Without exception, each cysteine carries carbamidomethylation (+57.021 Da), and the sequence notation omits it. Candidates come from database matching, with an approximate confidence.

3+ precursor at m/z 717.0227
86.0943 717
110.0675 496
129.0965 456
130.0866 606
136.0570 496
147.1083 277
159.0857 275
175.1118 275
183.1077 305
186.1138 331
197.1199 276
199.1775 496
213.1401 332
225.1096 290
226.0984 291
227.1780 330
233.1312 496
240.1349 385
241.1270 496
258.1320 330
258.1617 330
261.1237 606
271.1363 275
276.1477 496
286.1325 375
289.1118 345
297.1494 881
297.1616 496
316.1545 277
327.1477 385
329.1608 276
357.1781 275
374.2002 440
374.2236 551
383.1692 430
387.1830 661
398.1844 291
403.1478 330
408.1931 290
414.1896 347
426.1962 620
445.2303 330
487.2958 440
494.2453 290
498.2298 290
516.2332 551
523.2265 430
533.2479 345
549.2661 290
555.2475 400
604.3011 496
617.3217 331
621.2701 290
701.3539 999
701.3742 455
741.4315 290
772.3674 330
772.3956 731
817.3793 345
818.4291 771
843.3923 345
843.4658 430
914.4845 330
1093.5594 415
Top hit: LIM[+15.9949]IFDSAEGAAAAAPAQEEK, probability 90%
Modified residues: oxidation on M3 | Molecular formula: C93H149N23O33S | Mass error: +2.5 ppm | Matched intensity: 30% | Bond coverage: 6 of 20 | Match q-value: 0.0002 | Neutral mass: 2148.046 Da
Annotated peaks: 701.3539 (y6); 818.4291 (b7-H2O); 772.3956 (y7); 130.0866 (y1-NH3); 516.2332 (y4-NH3); 297.1616 (int(PAQ)); 604.3011 (y5); 487.2958 (b4); 523.2265 (int(M[+15.9949]IFD)); 843.4658 (b8-CH4SO); 555.2475 (int(PAQEE)); 240.1349 (int(AAP)); 227.1780 (b2); 258.1320 (y4-H2O++); 403.1478 (int(DSAE)); 914.4845 (y9)

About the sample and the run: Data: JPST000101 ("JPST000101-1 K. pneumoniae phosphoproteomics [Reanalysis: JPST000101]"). In terms of species, the sample is from Klebsiella pneumoniae. Sample details: extract: phosphopeptide enrichment. Protease for the digest: trypsin. The instrument was TripleTOF 5600.